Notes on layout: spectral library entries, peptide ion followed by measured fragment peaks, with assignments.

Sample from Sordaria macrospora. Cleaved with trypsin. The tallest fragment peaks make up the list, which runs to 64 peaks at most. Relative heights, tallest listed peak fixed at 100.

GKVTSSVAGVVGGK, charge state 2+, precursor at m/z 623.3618
86.097 / 14
110.071 / 23
126.441 / 6
126.462 / 5
129.102 / 100 = y1-H2O
130.086 / 9 = y1-NH3
136.076 / 3
136.899 / 3
137.755 / 3
141.102 / 4
147.112 / 20 = y1
168.113 / 3 = b2-H2O
169.097 / 6 = b2-NH3
171.113 / 3 = internal VA
175.119 / 6
180.102 / 4
186.124 / 95 = b2
196.354 / 7
196.376 / 6
201.123 / 4 = internal VT
204.135 / 6 = y2
256.164 / 5 = internal GVV
261.156 / 27 = y3
267.181 / 36 = b3-H2O
285.098 / 4
285.191 / 35 = b3
301.787 / 7
339.163 / 5
360.224 / 22 = y4
386.240 / 10 = b4
404.453 / 4
516.315 / 17 = y6
559.801 / 8
587.351 / 24 = y7
591.799 / 23
614.347 / 5
645.234 / 5
665.369 / 5
686.419 / 16 = y8
758.357 / 6
773.447 / 30 = y9
860.485 / 66 = y10
943.505 / 7
961.528 / 100 = y11
1060.605 / 45 = y12
Conf.: 99%

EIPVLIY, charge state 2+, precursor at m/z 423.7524
69.013 / 1
69.071 / 1
72.081 / 4 = imm V
75.591 / 1
78.971 / 1
78.975 / 1
78.984 / 1
86.097 / 81 = imm L/I
102.055 / 2 = a1
119.050 / 2
120.081 / 2
123.044 / 2
126.453 / 2
126.471 / 2
129.066 / 4
136.076 / 57 = imm Y
139.123 / 11
147.044 / 4
165.055 / 60
169.134 / 29 = internal PV-CO
182.081 / 100 = y1
197.128 / 78 = internal PV
199.180 / 6 = internal LI-CO
213.162 / 1 = internal VL
214.155 / 3
215.139 / 23 = a2
220.775 / 1
227.175 / 6 = internal LI
243.134 / 9 = b2
249.160 / 1
282.220 / 1
295.166 / 3 = y2
301.783 / 3
310.212 / 70 = internal IPV
322.176 / 9 = b3-H2O
340.186 / 5 = b3
356.217 / 7
393.249 / 16
395.299 / 9
411.260 / 3 = a4
421.245 / 18 = b4-H2O
439.255 / 31 = b4
524.345 / 4 = a5
552.339 / 15 = b5
562.474 / 2
Conf.: 95%

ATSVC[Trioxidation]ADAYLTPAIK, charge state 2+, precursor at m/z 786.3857
120.081 / 4
129.102 / 5 = y1-H2O
130.086 / 3 = y1-NH3
136.076 / 4 = imm Y
141.102 / 2 = internal PA-CO
145.097 / 6 = a2
147.113 / 8 = y1
155.081 / 5 = b2-H2O
159.113 / 7 = internal SV-CO
169.097 / 10 = internal PA
173.092 / 8 = b2
173.128 / 2
185.165 / 4
187.108 / 3 = internal SV
213.159 / 4
224.103 / 13
242.113 / 21 = b3-H2O
260.124 / 3 = b3
260.197 / 11 = y2
270.145 / 7 = internal TPA
282.181 / 10 = internal PAI
295.176 / 2
313.187 / 6
323.172 / 2
331.197 / 4 = a4
331.234 / 4 = y3
341.181 / 16 = b4-H2O
350.134 / 4 = internal DAY
355.234 / 2
359.192 / 11 = b4
364.159 / 5
367.200 / 3
382.170 / 6
383.228 / 5 = internal LTPA
385.207 / 3
395.124 / 2
402.234 / 11
409.098 / 3
410.204 / 2
428.286 / 100 = y4
439.151 / 3 = internal TSVC[Trioxidation]
446.136 / 5
463.219 / 3 = internal DAYL
481.239 / 6
485.308 / 3
492.174 / 2 = b5-H2O
510.185 / 12 = b5
511.320 / 6 = y5-H2O
524.168 / 3
529.334 / 40 = y5
553.228 / 2 = a6
563.213 / 6 = b6-H2O
564.266 / 4
581.224 / 7 = b6
624.404 / 5 = y6-H2O
625.213 / 3
642.418 / 27 = y6
696.249 / 4 = b7
805.479 / 33 = y7
876.519 / 25 = y8
973.531 / 3 = y9-H2O
991.541 / 55 = y9
1048.520 / 2
1062.587 / 18 = y10
Conf.: 90%

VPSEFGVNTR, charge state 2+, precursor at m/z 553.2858
98.060 / 1
120.081 / 2 = imm F
126.055 / 2
157.097 / 12 = internal GV
167.081 / 5 = internal PS-H2O
169.133 / 19 = a2
175.119 / 3 = y1
185.092 / 18 = internal PS
189.087 / 3 = internal SE-CO
197.129 / 12 = b2
199.071 / 1 = internal SE-H2O
217.082 / 5 = internal SE
276.167 / 2 = y2
284.161 / 2 = b3
296.124 / 13 = internal PSE-H2O
314.135 / 12 = internal PSE
346.140 / 1 = internal SEF-H2O
364.148 / 1 = internal SEF
373.181 / 3 = y3-NH3
385.206 / 1 = a4
390.209 / 8 = y3
395.191 / 1 = b4-H2O
413.205 / 4 = b4
433.207 / 4 = internal EFGV
461.203 / 5 = internal PSEF
489.280 / 5 = y4
494.744 / 4 = y9-H2O++
503.751 / 46 = y9++
532.269 / 1
546.299 / 42 = y5
693.367 / 58 = y6
804.397 / 3 = y7-H2O
822.409 / 43 = y7
891.431 / 7 = y8-H2O
909.443 / 100 = y8
910.429 / 2
919.439 / 6
1006.493 / 21 = y9
Conf.: 99%

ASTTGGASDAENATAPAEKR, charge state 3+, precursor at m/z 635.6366
131.080 / 9 = a2
141.066 / 4 = b2-H2O
143.081 / 2
157.097 / 9
159.076 / 17 = b2
161.093 / 2
175.106 / 5 = internal TT-CO
175.122 / 13 = y1
185.092 / 21 = internal TT-H2O
197.092 / 2
203.102 / 7 = internal TT
216.097 / 8 = internal TGG
224.103 / 8
242.113 / 28 = b3-H2O
244.093 / 2 = internal EN
269.124 / 3 = internal NAT-H2O
272.125 / 2
274.103 / 2 = internal ASD
280.128 / 2 = internal PAE-H2O
287.133 / 2 = internal NAT
297.157 / 2
298.140 / 5 = internal PAE
299.135 / 2
300.676 / 13 = y5++
303.214 / 21 = y2
315.127 / 3 = internal AEN
325.151 / 4
336.199 / 2 = y6++
343.161 / 12 = b4-H2O
370.134 / 2
395.167 / 7
422.233 / 2 = y8++
432.259 / 2 = y3
439.193 / 4
459.186 / 3
471.188 / 2
479.259 / 2 = y9++
502.187 / 2
562.274 / 2
570.934 / 4
579.301 / 4 = y11++
583.319 / 2 = y5-NH3
600.346 / 100 = y5
671.268 / 3
671.384 / 42 = y6
680.325 / 12 = y13++
715.840 / 3 = y14++
735.344 / 3 = y15-H2O++
744.357 / 21 = y15++
772.432 / 59 = y7
772.868 / 47 = y16++
783.323 / 4
814.383 / 7 = y17-H2O++
823.393 / 18 = y17++
843.468 / 28 = y8
873.909 / 6 = y18++
940.479 / 7 = y9-NH3
957.511 / 47 = y9
1068.518 / 3
1086.550 / 17 = y10
1087.520 / 3
1157.587 / 12 = y11
1359.637 / 5 = y13
1842.142 / 3
Conf.: 99%